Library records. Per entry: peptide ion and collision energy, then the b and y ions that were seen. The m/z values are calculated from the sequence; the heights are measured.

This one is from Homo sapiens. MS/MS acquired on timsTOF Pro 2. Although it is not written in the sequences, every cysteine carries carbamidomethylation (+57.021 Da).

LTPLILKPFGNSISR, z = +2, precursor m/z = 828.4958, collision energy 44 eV
425.276 605 b4
538.360 314 b5
633.331 147 y6
651.444 226 b6
779.539 235 b7
780.400 188 y7
876.592 132 b8
877.453 999 y8
1005.548 470 y9
1023.660 162 b9
1118.632 497 y10
1231.716 109 y11
1344.800 165 y12
1441.853 188 y13

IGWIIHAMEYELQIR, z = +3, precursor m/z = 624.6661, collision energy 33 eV
288.203 945 y2
357.192 599 b3
411.229 684 y6²⁺
416.262 577 y3
470.276 400 b4
526.273 868 b9²⁺
529.346 776 y4
541.271 938 y8²⁺
645.319 999 y10²⁺
658.388 361 y5
672.326 577 b11²⁺
701.861 730 y11²⁺
720.419 246 b6
758.403 676 y12²⁺
791.456 292 b7
821.452 538 y6
851.443 615 y13²⁺
879.953 638 y14²⁺
950.494 415 y7
1051.539 338 b9
1081.535 553 y8
1152.572 676 y9
1289.631 538 y10

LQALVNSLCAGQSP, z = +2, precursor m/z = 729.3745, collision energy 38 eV
242.150 999 b2
313.187 858 b3
388.183 557 y4
426.271 483 b4
459.220 442 y5
525.340 630 b5
619.250 670 y6
639.382 302 b6
726.414 838 b7
732.334 577 y7
819.367 375 y8
839.499 208 b8
933.409 148 y9
999.529 349 b9
1070.566 537 b10
1127.588 704 b11
1255.646 704 b12
1342.678 215 b13

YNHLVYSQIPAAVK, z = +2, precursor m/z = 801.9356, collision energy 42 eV
415.172 734 b3
485.308 277 y5
528.257 656 b4
598.392 247 y6
627.325 307 b5
790.388 493 b6
813.483 379 y8
976.546 999 y9
1005.479 199 b8
1075.615 277 y10
1118.563 379 b9
1188.699 349 y11
1325.758 367 y12
1456.758 54 b13

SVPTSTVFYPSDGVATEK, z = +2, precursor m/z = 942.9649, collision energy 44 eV
276.155 102 y2
284.160 137 b3
377.203 173 y3
385.208 101 b4
448.240 317 y4
472.240 111 b5
547.309 105 y5
573.288 87 b6
604.330 266 y6
672.356 398 b7
719.357 116 y7
806.389 101 y8
819.425 153 b8
903.442 999 y9
982.488 182 b9
1066.505 481 y10
1079.541 41 b10
1166.573 76 b11
1213.573 407 y11
1281.600 45 b12
1312.642 224 y12
1413.690 136 y13
1437.690 44 b14
1500.722 58 y14
1698.822 62 y16